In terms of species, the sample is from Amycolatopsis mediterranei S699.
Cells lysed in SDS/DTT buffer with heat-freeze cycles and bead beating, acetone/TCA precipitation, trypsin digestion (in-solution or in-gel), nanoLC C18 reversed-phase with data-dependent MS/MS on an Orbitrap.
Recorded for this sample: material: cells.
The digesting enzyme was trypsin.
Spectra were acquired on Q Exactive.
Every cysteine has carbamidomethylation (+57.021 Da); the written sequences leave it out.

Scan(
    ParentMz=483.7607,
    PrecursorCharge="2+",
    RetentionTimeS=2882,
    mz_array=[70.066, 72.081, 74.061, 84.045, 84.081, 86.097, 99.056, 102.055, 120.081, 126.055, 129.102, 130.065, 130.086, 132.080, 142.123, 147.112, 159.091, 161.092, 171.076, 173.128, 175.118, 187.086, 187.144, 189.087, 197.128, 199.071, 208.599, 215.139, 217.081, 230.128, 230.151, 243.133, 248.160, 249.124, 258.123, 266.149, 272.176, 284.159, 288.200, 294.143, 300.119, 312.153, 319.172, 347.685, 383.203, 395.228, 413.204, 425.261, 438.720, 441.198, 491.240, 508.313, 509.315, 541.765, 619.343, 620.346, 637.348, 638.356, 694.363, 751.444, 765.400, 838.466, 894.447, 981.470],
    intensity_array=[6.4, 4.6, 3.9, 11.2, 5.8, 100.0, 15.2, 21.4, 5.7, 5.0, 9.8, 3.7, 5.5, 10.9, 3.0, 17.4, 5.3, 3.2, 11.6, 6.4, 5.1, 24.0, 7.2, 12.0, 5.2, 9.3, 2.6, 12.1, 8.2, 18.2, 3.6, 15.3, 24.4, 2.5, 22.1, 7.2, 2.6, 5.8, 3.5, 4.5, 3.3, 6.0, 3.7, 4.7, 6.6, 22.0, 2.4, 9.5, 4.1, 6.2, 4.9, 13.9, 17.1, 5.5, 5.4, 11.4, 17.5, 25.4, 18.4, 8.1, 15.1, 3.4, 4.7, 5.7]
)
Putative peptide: ESLEIFTK (prob. 99%)
Elemental formula: C44H71N9O15
Theoretical neutral mass: 965.5070 Da
Precursor error: -0.1 ppm
Protein match: Aldo/keto reductase (RAM_11130, A0A9R0NU85)
Neutral mass: 965.507 Da
Stretches of unproven order: E1-S2
What each peak is: 74.061 [imm. T], 84.045 [imm. E-H2O], 84.081 [imm. K-NH3], 86.097 [imm. L/I], 102.055 [a1], 120.081 [imm. F], 129.102 [y1-H2O], 130.086 [y1-NH3], 147.112 [y1], 189.087 [a2], 199.071 [b2-H2O], 215.139 [internal LE-CO], 217.081 [b2], 230.151 [y2-H2O], 243.133 [internal LE], 248.160 [y2], 249.124 [internal FT], 312.153 [b3-H2O], 395.228 [y3], 441.198 [b4-H2O], 508.313 [y4], 619.343 [y5-H2O], 637.348 [y5]